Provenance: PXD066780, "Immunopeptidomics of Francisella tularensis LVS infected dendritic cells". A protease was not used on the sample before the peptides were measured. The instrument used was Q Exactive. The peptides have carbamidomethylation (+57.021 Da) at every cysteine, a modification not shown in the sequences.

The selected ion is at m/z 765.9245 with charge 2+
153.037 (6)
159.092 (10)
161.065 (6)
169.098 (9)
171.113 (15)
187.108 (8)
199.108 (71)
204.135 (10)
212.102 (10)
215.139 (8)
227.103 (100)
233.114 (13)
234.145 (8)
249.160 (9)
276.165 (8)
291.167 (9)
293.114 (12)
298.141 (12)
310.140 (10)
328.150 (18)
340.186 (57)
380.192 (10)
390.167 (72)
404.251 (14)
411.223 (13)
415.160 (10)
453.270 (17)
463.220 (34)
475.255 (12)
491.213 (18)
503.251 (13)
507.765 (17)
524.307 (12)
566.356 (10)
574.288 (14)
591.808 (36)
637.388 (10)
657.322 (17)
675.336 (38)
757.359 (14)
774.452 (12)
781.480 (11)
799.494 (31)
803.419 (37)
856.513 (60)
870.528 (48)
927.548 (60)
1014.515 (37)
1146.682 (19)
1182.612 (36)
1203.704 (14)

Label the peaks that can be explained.
- y2 +KG, 204.135
- y3 +S, 291.167
- y4 +L, 404.251
- y8, 856.513
- y9 +A, 927.548
- y11 +YL, 1203.704
- b2 +TP, 199.108
- b3 +E, 328.150
- b4 +Y, 491.213
- b6 +LA, 675.336
- b9 +PEI, 1014.515
- y2-NH3, 187.108
- b3-H2O, 310.140
- b6-H2O, 657.322
- a2, 171.113
- a4, 463.220
- internal APE, 298.141
- internal PEI, 340.186
- internal PEY, 390.167
- internal LAPE, 411.223
- internal PEII, 453.270
- internal PEYL, 503.251
- internal PEIIL, 566.356
- internal PEYLA, 574.288

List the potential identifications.
TPEYLAPEIILSKG
ID confidence: 0.99
Close rivals: none

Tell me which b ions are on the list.
b2, b3, b4, b6 and b9.